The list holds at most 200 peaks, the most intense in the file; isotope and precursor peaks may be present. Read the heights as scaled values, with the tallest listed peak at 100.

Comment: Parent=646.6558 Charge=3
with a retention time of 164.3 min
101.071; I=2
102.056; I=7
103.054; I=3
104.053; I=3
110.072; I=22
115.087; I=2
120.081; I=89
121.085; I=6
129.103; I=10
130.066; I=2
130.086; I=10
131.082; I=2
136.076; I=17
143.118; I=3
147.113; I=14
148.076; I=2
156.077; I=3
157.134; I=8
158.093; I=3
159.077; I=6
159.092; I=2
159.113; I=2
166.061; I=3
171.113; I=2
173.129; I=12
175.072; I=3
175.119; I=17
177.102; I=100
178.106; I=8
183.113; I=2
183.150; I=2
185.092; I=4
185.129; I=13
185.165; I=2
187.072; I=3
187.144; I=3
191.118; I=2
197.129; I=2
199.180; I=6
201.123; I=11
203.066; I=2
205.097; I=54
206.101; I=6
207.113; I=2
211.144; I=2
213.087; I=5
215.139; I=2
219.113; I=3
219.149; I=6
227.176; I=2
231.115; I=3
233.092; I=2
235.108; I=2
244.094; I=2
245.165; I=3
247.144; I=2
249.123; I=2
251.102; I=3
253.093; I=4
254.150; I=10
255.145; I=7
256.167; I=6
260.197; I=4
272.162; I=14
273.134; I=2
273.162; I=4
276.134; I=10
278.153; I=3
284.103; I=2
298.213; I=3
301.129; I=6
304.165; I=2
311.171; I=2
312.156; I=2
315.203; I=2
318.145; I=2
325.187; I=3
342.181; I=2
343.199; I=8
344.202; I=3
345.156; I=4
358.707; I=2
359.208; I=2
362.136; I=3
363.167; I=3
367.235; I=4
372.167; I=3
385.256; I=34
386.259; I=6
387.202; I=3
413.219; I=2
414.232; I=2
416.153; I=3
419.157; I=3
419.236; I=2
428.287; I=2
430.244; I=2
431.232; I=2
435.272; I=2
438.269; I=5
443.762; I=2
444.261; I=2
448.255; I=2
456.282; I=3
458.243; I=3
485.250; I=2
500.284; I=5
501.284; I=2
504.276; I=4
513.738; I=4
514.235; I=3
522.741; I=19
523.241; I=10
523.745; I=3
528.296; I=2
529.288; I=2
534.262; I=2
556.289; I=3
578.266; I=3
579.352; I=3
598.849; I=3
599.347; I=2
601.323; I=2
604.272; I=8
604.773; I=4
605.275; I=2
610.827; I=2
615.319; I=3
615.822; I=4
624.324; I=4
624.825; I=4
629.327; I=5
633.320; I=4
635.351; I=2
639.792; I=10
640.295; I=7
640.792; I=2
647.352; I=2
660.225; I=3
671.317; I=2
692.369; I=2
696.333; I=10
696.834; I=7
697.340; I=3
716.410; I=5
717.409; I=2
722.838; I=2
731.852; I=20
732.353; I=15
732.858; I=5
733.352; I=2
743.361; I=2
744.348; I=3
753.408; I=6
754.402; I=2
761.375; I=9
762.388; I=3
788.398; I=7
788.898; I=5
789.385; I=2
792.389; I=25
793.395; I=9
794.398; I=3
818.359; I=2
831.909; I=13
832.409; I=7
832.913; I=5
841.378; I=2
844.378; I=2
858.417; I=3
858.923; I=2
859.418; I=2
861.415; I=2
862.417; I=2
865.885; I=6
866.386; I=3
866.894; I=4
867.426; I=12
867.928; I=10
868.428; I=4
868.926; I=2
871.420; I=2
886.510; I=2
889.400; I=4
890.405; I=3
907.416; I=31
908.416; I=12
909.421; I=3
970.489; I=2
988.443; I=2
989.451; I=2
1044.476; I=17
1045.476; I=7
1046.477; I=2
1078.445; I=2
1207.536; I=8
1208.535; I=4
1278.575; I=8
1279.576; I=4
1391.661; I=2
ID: GFASLALAYHN[Deamidated]YEDLPR
Certainty: secure
Modifications: deamidation on N11
Elemental formula: C89H128N22O27
Explained intensity: 74%
Bond coverage: 14 of 16
Fragment assignments: 177.10 a2 | 120.08 F immonium | 205.10 b2 | 385.26 y3 | 907.42 y7 | 792.39 y6 | 110.07 H immonium | 731.85 y12^2 | 522.74 y8^2 | 136.08 Y immonium | 1044.48 y8 | 175.12 y1 | 732.35 y12^2 13C | 272.16 ASL internal | 831.91 y14^2 | 185.13 LA internal | 173.13 SL-CO internal | 867.43 y15^2 | 908.42 y7 13C | 201.12 SL internal | 639.79 y10^2 | 523.24 y8^2 13C | 276.13 b3 | 696.33 y11^2 | 254.15 ASL-H2O internal | 867.93 y15^2 13C | 793.40 y6 13C | 178.11 a2 13C | 1278.58 y10 | 604.27 y9^2 | 1207.54 y9 | 157.13 LA-CO internal | 343.20 ASLA internal | 832.41 y14^2 13C | 1045.48 y8 13C | 255.15 y2-NH3 | 788.40 y13^2 | 696.83 y11^2 13C | 640.30 y10^2 13C | 102.06 E immonium | 256.17 ALA internal | 301.13 YH internal | 121.09 F immonium 13C | 206.10 b2 13C | 386.26 y3 13C | 159.08 AS internal | 500.28 y4 | 732.86 y12^2 13C2 | 832.91 y14^2 13C2 | 629.33 y5 | 788.90 y13^2 13C | 513.74 y8-H2O^2 | 1208.54 y9 13C | 345.16 b4-H2O | 253.09 HN[Deamidated] internal | 1279.58 y10 13C | 604.77 y9^2 13C | 273.16 ASL internal 13C | 868.43 y15^2 13C2 | 889.40 y7-H2O | 909.42 y7 13C2 | 158.09 y1-NH3 | 858.42 y15-H2O^2 | 458.24 b5-H2O | 890.41 y7-H2O 13C | 298.21 LAL internal | 363.17 b4 | 219.11 FA internal | 794.40 y6 13C2 | 697.34 y11^2 13C2 | 514.24 y8-H2O^2 13C | 372.17 AYH internal | 344.20 ASLA internal 13C | 523.75 y8^2 13C2 | 273.13 YH-CO internal | 1046.48 y8 13C2 | 640.79 y10^2 13C2 | 859.42 y15-H2O^2 13C2 | 858.92 y15-H2O^2 13C | 211.14 LP internal | 183.15 LP-CO internal | 183.11 SL-H2O internal | 131.08 AS-CO internal | 605.28 y9^2 13C2 | 191.12 FA-CO internal | 235.11 AY internal | 485.25 LAYH internal | 1391.66 y11 | 207.11 AY-CO internal | 501.28 y4 13C | 868.93 y15^2 13C3

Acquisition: The biological source of the sample is Homo sapiens. The protease used was trypsin. Fragmented using HCD.